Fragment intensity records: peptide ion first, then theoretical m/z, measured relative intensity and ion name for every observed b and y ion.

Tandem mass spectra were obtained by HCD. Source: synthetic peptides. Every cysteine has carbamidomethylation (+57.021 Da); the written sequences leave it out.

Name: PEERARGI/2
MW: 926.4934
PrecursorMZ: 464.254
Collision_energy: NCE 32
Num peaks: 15
132.102 2 y(1)
189.123 3 y(2)
227.103 11 b(2)
286.685 18 y(5)++
345.224 1 y(3)
351.206 100 y(6)++
356.145 2 b(3)
370.196 15 b(6)++
398.707 5 b(7)++
415.728 6 y(7)++
416.262 7 y(4)
512.246 3 b(4)
572.363 2 y(5)
796.406 2 b(7)
830.448 2 y(7)

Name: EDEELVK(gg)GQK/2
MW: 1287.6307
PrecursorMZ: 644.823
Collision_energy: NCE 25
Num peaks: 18
147.113 22 y(1)
245.077 17 b(2)
275.171 5 y(2)
332.193 73 y(3)
374.119 19 b(3)
393.745 4 y(6)++
458.267 4 y(7)++
503.162 21 b(4)
522.788 18 y(8)++
574.331 100 y(4)
580.301 11 y(9)++
673.399 83 y(5)
715.314 20 b(6)
786.483 64 y(6)
915.526 32 y(7)
957.452 18 b(7)
1044.568 17 y(8)
1142.532 10 b(9)

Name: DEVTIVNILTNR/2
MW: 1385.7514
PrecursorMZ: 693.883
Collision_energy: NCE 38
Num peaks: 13
175.119 12 y(1)
245.077 100 b(2)
289.162 6 y(2)
344.145 20 b(3)
390.210 17 y(3)
445.193 16 b(4)
503.294 24 y(4)
616.378 11 y(5)
730.421 45 y(6)
829.489 76 y(7)
942.573 32 y(8)
1043.621 48 y(9)
1142.689 8 y(10)

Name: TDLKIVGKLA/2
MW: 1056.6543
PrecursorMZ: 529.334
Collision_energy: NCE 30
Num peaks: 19
203.139 70 y(2)
217.082 52 b(2)
330.166 22 b(3)
331.234 4 y(3)
364.755 13 y(7)++
388.255 30 y(4)
421.297 87 y(8)++
428.269 22 b(8)++
458.261 22 b(4)
478.811 13 y(9)++
484.811 100 b(9)++
487.324 35 y(5)
571.345 43 b(5)
600.408 43 y(6)
670.413 43 b(6)
727.435 22 b(7)
728.503 26 y(7)
841.587 13 y(8)
855.530 39 b(8)

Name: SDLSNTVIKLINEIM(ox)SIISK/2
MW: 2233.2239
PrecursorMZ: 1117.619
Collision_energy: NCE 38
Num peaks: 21
147.113 38 y(1)
203.066 18 b(2)
234.145 100 y(2)
316.150 38 b(3)
347.229 67 y(3)
403.182 31 b(4)
460.313 21 y(4)
547.345 17 y(5)
618.273 41 b(6)
694.380 21 y(6)
714.391 20 b(13)++
717.341 32 b(7)
807.464 5 y(7)
830.425 9 b(8)
958.520 5 b(9)
1050.550 6 y(9)
1071.604 36 b(10)
1163.634 9 y(10)
1184.688 18 b(11)
1276.718 6 y(11)
1298.731 7 b(12)